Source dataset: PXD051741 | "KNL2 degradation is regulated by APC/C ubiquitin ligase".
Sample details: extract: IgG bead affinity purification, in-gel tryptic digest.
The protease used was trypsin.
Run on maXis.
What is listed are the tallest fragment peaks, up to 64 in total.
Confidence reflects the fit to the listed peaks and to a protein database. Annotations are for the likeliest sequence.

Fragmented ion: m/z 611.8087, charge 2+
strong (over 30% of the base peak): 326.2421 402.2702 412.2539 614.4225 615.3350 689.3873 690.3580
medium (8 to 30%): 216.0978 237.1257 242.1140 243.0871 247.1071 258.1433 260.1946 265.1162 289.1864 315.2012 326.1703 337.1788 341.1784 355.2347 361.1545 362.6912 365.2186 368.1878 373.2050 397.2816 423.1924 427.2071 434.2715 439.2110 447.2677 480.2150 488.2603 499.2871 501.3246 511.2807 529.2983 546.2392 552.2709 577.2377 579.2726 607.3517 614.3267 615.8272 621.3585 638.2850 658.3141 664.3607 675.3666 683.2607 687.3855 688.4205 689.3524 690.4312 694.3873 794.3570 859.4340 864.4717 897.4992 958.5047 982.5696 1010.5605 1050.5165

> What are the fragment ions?
y3 = 315.2012 | y4 = 412.2539 | y5 = 499.2871 | y8 = 859.4340 | y9 = 958.5047 | b2 = 265.1162 | b2-H2O = 247.1071 | a2 = 237.1257

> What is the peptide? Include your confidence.
YTVSC[Carbamidomethyl]LSPPAK - near certain, 99%

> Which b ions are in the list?
b2.

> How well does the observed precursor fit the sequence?
Error -2.9 ppm vs. calculated m/z 611.8105.

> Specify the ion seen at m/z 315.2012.
The ion y3 accounts for m/z 315.2012: the last 3 residues (PAK), charge 1+.

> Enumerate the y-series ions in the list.
y3, y4, y5, y8 and y9.